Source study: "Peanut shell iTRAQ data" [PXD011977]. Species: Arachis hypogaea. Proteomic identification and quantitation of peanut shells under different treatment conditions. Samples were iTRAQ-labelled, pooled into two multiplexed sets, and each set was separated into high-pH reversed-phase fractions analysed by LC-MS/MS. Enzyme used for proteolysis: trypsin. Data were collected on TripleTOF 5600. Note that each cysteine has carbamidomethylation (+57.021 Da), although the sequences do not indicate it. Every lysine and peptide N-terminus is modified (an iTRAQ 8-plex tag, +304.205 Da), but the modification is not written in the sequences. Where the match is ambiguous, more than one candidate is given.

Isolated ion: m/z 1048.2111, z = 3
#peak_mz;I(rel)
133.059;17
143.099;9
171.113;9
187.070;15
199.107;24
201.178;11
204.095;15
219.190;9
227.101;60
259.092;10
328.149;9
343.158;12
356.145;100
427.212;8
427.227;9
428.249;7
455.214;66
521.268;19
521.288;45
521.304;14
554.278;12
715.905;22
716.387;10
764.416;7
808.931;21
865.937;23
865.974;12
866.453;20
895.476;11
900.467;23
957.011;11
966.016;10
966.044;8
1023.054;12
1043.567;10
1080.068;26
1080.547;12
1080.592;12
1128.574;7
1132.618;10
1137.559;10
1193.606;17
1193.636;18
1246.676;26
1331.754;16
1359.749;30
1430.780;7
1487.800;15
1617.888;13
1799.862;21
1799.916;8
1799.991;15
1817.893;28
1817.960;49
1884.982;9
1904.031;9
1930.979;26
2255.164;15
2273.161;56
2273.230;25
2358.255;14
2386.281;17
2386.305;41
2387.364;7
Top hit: TDSRPSIANLAGENSIIDNLPEEVVAN
ID confidence: 99%
Mods: only the fixed ones; Calculated mass: 3141.6097 Da; Explained intensity: 70%; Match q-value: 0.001; Neutral mass: 3141.611 Da; Peptide ends: one end was not made by the enzyme
Assignments: y(1) +N (133.06), y(2) +A (204.10), b(2) +TD (521.29), b(4) +SR (764.42), b(8) (1132.62), b(9) +N (1246.68), b(10) +L (1359.75), b(11) +A (1430.78), b(11)++ (715.91), b(12) +G (1487.80), b(13)++ +E (808.93), b(14)++ +N (865.94), b(15) +S (1817.96), b(16) +I (1930.98), b(16)++ (966.02), b(18)++ +ID (1080.07), b(19) +N (2273.16), b(20) +L (2386.28), b(20)++ (1193.64), y(2)-NH3 (187.07), b(7)-H2O (1043.57), b(15)-H2O (1799.92), b(15)-H2O++ (900.47), b(16)-H2O++ (957.01), b(19)-H2O (2255.16), b(19)-NH3++ (1128.57), a(10) (1331.75), a(20) (2358.26), int. VA (171.11), int. PE-CO (199.11), int. PE (227.10), int. EE (259.09), int. IDN (343.16), int. PEE (356.15), int. NSII (428.25), int. PEEV (455.21), int. PEEVV (554.28)